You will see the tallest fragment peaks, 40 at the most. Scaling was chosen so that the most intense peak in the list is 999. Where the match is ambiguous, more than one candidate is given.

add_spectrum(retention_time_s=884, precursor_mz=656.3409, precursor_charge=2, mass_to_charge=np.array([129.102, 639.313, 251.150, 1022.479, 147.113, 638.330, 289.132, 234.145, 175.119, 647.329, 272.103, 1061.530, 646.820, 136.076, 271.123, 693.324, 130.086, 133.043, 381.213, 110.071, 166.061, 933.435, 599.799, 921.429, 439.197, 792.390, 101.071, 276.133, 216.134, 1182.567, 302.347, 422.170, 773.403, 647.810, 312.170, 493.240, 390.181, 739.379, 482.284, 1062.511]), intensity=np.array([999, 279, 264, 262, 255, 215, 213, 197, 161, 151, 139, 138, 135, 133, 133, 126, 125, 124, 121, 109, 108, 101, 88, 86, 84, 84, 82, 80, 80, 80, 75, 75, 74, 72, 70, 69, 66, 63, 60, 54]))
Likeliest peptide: IHKC[+57.0215]PDDVISK
Conf.: confident, 99%
Competing matches: none found
Modified residues: carbamidomethylation on C4
Calculated monoisotopic mass: 1310.6653 Da
Error: +1.5 ppm
Backbone bonds with an ion: 6 of 10
Measured neutral mass: 1310.667 Da
Identified fragments: 129.102 = y1-H2O+; 251.150 = b2+; 147.113 = y1+; 234.145 = y2+; 647.329 = prec-H2O++; 1061.530 = y9+; 130.086 = y1-NH3+; 133.043 = C(cam) immonium; 110.071 = H immonium; 933.435 = y8+; 599.799 = y10++; 216.134 = y2-H2O+; 773.403 = y7+
Further peaks fit a co-eluting peptide: C[+57.0215]KTEVAEC[+57.0215]VSK [z=2] - 289.132 = b2+; 390.181 = b3+; 493.240 = y4+; 693.324 = y6+; 792.390 = y7+; 921.429 = y8+; 1022.479 = y9+

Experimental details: In terms of species, the sample is from Giardia duodenalis assemblage B. Conditions of this sample: strain: WBC6; material: trophozoites; genotype: wild type (untransfected); medium: modified TYI-S-33. Protein cleavage by trypsin. The instrument was Q Exactive HF, and the fragmentation method was HCD.